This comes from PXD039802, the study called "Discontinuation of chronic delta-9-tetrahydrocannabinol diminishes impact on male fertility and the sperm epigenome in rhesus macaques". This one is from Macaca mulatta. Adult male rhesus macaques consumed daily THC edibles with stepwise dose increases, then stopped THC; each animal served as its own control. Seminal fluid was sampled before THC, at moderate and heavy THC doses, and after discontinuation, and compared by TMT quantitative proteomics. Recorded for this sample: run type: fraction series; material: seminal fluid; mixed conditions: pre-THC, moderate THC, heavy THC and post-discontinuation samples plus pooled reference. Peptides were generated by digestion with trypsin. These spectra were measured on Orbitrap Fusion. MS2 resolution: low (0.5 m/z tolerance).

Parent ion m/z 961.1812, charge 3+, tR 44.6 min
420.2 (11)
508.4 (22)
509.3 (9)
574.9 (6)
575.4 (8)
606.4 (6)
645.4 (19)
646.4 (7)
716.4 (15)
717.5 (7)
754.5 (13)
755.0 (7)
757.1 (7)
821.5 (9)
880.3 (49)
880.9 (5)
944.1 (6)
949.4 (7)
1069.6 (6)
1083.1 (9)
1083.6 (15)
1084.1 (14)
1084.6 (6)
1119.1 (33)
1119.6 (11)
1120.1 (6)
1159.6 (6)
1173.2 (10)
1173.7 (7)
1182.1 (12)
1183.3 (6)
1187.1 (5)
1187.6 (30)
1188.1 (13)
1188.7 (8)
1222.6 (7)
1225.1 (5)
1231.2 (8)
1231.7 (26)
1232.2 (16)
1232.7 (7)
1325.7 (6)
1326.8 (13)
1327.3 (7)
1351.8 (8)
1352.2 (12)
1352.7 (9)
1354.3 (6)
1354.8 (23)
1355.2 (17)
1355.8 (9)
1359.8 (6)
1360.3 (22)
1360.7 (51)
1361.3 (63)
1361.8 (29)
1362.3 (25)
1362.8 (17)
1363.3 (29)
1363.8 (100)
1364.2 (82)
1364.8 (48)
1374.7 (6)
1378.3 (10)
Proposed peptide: (tmtpro)-DVSQSSSYSQ(deam)TEEK(tmtpro)AHGK(tmtpro) (confidence 0.50); or (tmtpro)-DVSQSSSYSQTEEK(tmtpro)AHGK(tmtpro) as its M+1 isotope (confidence 0.30); or (tmtpro)-DVSQ(deam)SSSYSQTEEK(tmtpro)AHGK(tmtpro) (confidence 0.05); or anything else (confidence 0.15)
Observed mass: 2880.522 Da
Fragment assignments (first sequence): 508.4 is y2; 645.4 is y3; 716.4 is y4; 574.9 is y5 2+; 754.5 is y8 2+; 944.1 is y11 2+; 1182.1 is y16 2+; 1231.7 is y17 2+; 420.2 is b1; 606.4 is b3; 821.5 is b5; 1374.7 is b10; 1083.6 is b14 2+; 1119.1 is b15 2+; 1187.6 is b16 2+; 1173.2 is y16-H2O 2+; 1222.6 is y17-H2O 2+; 509.3 is y2 isotope; 646.4 is y3 isotope